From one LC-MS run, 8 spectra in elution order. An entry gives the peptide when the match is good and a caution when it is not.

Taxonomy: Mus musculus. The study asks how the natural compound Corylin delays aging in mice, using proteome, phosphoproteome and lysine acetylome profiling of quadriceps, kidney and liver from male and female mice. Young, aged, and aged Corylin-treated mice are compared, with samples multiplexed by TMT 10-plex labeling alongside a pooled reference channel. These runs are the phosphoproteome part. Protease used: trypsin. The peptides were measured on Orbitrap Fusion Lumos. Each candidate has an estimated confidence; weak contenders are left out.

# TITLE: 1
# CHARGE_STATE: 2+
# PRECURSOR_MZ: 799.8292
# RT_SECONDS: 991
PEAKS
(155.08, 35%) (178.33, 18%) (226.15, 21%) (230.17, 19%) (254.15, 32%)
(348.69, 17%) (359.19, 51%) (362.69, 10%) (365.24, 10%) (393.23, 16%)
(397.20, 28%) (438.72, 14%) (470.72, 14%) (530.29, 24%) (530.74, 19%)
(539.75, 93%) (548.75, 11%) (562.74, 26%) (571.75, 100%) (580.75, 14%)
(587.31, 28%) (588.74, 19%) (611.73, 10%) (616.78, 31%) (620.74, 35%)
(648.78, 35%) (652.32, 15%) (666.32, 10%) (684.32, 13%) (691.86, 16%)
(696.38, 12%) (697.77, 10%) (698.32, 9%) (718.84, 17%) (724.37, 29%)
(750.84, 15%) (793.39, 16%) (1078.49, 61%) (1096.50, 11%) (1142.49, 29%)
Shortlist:
- [TMT6plex]-YHGHS[Phospho]M[Oxidation]SDPGVS 0.98
Formula: C61[13C]4H97N17[15N]O25PS; Calculated mass: 1597.6435 Da; Cleavages seen: 6 of 11
Marked peaks: 571.75 -> b8-H3PO4²⁺ | 359.19 -> y4 | 648.78 -> b10-H3PO4²⁺ | 155.08 -> internal-PG | 620.74 -> b8²⁺ | 254.15 -> internal-PGV | 1142.49 -> b8-H3PO4 | 724.37 -> b4 | 587.31 -> b3 | 530.29 -> b2 | 230.17 -> cleaved tag | 793.39 -> b5-H3PO4 | 393.23 -> b1 | 750.84 -> precursor-H3PO4²⁺ | 470.72 -> b6-H3PO4²⁺ | 696.38 -> a4 | 365.24 -> a1 | 611.73 -> b8-H2O²⁺ | 697.77 -> b10²⁺ | 698.32 -> b11-H3PO4²⁺

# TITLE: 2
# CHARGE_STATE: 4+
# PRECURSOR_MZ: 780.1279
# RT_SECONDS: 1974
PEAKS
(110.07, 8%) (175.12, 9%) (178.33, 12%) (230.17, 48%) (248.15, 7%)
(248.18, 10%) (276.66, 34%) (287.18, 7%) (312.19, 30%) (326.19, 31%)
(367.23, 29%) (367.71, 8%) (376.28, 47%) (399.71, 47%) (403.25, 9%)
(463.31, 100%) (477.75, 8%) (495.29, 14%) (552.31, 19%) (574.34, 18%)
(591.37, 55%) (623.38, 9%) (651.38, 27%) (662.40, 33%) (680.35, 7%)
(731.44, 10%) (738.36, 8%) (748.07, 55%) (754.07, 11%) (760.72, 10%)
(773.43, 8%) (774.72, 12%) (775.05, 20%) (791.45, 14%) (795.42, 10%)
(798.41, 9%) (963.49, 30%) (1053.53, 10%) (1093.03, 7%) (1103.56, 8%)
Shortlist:
- [TMT6plex]-HQGVM[Oxidation]VGMGQK[TMT6plex]DC[Methylthio]YVGDEAQSK[TMT6plex] picked at isotope +1 0.50
- [TMT6plex]-HQGVM[Oxidation]VGMGQ[Deamidated]K[TMT6plex]DC[Methylthio]YVGDEAQSK[TMT6plex] 0.40
A deamidated peptide is hard to tell from a heavier isotope of the unmodified one.
Marked peaks (first sequence): 463.31 -> y2 | 591.37 -> y3 | 230.17 -> cleaved tag | 376.28 -> y1 | 399.71 -> b5²⁺ | 276.66 -> b3²⁺ | 662.40 -> y4 | 326.19 -> b4²⁺ | 963.49 -> y7 | 367.23 -> b1 | 651.38 -> b4 | 552.31 -> b3 | 574.34 -> y3-NH3 | 495.29 -> b2 | 791.45 -> y5 | 623.38 -> a4 | 798.41 -> b5 | 773.43 -> y5-H2O | 477.75 -> b7²⁺ | 110.07 -> imm H | 248.15 -> b2²⁺ | 287.18 -> y3-H2O²⁺

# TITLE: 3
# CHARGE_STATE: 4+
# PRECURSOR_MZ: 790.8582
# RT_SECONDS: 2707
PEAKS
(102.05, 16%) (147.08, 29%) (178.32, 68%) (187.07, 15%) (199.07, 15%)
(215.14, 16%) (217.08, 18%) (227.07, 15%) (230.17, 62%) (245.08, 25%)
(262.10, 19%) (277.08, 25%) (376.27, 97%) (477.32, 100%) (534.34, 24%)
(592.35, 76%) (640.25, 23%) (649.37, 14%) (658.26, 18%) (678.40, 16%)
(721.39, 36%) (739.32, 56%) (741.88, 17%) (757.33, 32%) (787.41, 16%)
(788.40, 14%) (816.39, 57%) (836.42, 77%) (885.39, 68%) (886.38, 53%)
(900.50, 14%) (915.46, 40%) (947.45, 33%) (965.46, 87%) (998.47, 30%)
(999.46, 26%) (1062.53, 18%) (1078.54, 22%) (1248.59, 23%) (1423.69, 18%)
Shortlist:
- [TMT6plex]-SS[Phospho]SSVQLM[Oxidation]ESSESTNTTIEDEDTK[TMT6plex] picked at isotope +1 0.50
- [TMT6plex]-S[Phospho]SSSVQLM[Oxidation]ESSESTNTTIEDEDTK[TMT6plex] picked at isotope +1 0.20
- [TMT6plex]-SSS[Phospho]SVQLM[Oxidation]ESSESTNTTIEDEDTK[TMT6plex] picked at isotope +1 0.15
- something unlisted 0.15
These differ only in where the modification sits.
Marked peaks (first sequence): 477.32 -> y2 | 376.27 -> y1 | 965.46 -> y6 | 836.42 -> y5 | 592.35 -> y3 | 885.39 -> b6 | 230.17 -> cleaved tag | 739.32 -> b5-H2O | 721.39 -> y4 | 947.45 -> y6-H2O | 757.33 -> b5 | 998.47 -> b7 | 277.08 -> internal-M[Oxidation]E | 245.08 -> internal-ED | 640.25 -> b4-H2O | 1078.54 -> y7 | 658.26 -> b4 | 217.08 -> internal-ES | 787.41 -> b6-H3PO4 | 215.14 -> internal-TI | 102.05 -> imm E | 199.07 -> internal-ES-H2O | 227.07 -> internal-ED-H2O | 900.50 -> b7-H3PO4

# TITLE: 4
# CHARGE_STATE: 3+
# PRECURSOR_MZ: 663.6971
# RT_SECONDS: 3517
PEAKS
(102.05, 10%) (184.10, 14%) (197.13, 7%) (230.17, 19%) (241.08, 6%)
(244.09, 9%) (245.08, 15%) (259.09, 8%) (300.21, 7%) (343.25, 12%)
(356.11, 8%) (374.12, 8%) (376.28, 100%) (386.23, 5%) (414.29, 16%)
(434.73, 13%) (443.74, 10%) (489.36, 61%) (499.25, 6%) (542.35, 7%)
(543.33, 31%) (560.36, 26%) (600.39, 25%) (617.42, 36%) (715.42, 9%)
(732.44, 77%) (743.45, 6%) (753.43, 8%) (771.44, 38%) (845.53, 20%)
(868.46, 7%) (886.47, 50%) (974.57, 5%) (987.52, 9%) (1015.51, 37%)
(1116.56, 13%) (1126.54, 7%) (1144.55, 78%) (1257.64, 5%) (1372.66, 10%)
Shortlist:
- [TMT6plex]-IAEK[Succinyl]DEEIDQLK[TMT6plex] 0.90
Formula: C81[13C]8H147N17[15N]2O31; Calculated mass: 1988.0719 Da; Cleavages seen: 11 of 11
Marked peaks: 376.28 -> y1 | 1144.55 -> b7 | 732.44 -> y4 | 489.36 -> y2 | 886.47 -> b5 | 771.44 -> b4 | 1015.51 -> b6 | 617.42 -> y3 | 543.33 -> b3 | 600.39 -> y3-NH3 | 845.53 -> y5 | 230.17 -> cleaved tag | 414.29 -> b2 | 245.08 -> internal-DE | 1116.56 -> a7 | 434.73 -> b5-H2O²⁺ | 343.25 -> b1 | 1372.66 -> b9 | 102.05 -> imm E | 443.74 -> b5²⁺ | 244.09 -> internal-DQ | 987.52 -> a6 | 715.42 -> y4-NH3 | 374.12 -> internal-DEE | 753.43 -> b4-H2O | 356.11 -> internal-DEE-H2O | 259.09 -> internal-EE | 868.46 -> b5-H2O | 1126.54 -> b7-H2O | 241.08 -> internal-EE-H2O | 499.25 -> b6-H2O²⁺ | 743.45 -> a4 | 1257.64 -> b8 | 386.23 -> b4²⁺ | 974.57 -> y6

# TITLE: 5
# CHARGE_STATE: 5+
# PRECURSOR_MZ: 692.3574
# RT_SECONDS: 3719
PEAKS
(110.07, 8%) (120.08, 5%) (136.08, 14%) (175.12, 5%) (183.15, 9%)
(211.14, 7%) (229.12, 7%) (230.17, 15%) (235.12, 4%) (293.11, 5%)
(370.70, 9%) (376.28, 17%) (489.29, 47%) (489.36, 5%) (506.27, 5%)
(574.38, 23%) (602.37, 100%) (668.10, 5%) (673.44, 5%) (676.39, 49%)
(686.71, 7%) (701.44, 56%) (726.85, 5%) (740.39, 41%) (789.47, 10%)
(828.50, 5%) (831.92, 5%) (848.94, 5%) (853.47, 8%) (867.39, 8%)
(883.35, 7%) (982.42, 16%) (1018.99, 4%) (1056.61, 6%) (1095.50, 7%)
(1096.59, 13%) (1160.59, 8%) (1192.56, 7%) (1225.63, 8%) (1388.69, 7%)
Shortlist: no peptide assigned

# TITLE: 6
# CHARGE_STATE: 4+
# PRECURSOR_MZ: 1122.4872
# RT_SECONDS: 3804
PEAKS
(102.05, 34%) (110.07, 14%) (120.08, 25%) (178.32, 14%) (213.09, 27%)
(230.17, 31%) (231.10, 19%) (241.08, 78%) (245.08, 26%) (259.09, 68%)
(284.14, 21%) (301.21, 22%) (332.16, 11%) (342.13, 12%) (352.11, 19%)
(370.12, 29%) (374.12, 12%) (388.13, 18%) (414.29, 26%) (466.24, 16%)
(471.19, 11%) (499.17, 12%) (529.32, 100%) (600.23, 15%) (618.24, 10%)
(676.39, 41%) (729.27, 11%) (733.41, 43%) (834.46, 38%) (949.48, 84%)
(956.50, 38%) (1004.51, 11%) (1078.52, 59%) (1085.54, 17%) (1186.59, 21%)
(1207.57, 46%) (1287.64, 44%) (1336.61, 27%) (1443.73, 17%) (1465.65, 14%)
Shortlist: none found

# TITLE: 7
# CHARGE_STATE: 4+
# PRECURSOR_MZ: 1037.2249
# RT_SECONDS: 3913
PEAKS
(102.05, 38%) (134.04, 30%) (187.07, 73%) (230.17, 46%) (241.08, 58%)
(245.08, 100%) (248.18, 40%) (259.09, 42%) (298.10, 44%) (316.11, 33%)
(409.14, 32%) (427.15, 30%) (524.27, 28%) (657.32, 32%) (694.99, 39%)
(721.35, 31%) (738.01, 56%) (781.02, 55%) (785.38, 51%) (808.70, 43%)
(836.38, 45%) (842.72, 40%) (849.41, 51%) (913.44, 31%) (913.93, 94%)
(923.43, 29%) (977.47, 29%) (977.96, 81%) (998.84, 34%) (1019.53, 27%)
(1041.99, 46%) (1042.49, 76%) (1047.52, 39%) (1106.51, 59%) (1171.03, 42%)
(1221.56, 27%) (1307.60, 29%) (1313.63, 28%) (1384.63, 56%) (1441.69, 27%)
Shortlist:
- [TMT6plex]-RAAC[Trioxidation]EQLHQQQQQQQEETTAATLLLQGEEEGEED 0.30
- something unlisted 0.70
Marked peaks: 245.08 -> y2-H2O | 913.93 -> b13²⁺ | 977.96 -> b14²⁺ | 1042.49 -> b15²⁺ 13C | 187.07 -> internal-GE | 1106.51 -> b16²⁺ | 1384.63 -> b22-H2O²⁺ | 738.01 -> b16³⁺ | 781.02 -> b17³⁺ | 1041.99 -> b15²⁺ | 1171.03 -> b17²⁺ | 694.99 -> b15³⁺ | 102.05 -> imm E | 134.04 -> y1 | 1307.60 -> b20²⁺ | 1221.56 -> b18²⁺

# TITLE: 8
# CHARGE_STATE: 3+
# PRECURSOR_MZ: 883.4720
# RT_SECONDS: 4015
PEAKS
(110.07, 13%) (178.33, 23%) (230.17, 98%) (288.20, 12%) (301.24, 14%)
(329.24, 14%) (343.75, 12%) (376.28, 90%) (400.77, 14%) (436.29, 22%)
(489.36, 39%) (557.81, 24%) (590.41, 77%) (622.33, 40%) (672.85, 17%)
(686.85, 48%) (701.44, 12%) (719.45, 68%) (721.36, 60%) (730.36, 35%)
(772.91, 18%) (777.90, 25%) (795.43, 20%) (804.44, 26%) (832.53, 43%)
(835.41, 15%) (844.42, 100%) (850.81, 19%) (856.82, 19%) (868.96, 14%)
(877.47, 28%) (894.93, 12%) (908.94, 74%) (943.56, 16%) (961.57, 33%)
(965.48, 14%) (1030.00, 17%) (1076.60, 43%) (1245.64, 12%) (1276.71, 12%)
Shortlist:
- [TMT6plex]-VK[TMT6plex]NAY[Phospho]EESLDQ[Deamidated]LETLK[TMT6plex] 0.90
Formula: C106[13C]12H194N22[15N]3O40P; Calculated mass: 2647.3966 Da; Cleavages seen: 15 of 15
Marked peaks: 844.42 -> b10²⁺ | 230.17 -> cleaved tag | 376.28 -> y1 | 590.41 -> y3 | 908.94 -> b11²⁺ | 719.45 -> y4 | 721.36 -> b8-H2O²⁺ | 686.85 -> b7²⁺ | 1076.60 -> y7 | 832.53 -> y5 | 622.33 -> b6²⁺ | 489.36 -> y2 | 730.36 -> b8²⁺ | 961.57 -> y6 | 877.47 -> precursor-H2O³⁺ | 777.90 -> b9-H2O²⁺ | 557.81 -> b5²⁺ | 436.29 -> b4²⁺ | 850.81 -> precursor-H3PO4³⁺ | 1030.00 -> b13²⁺ | 943.56 -> y6-H2O | 835.41 -> b10-H2O²⁺ | 301.24 -> a1 | 329.24 -> b1 | 965.48 -> b12²⁺ | 400.77 -> b3²⁺ | 1276.71 -> y9 | 343.75 -> b2²⁺ | 701.44 -> y4-H2O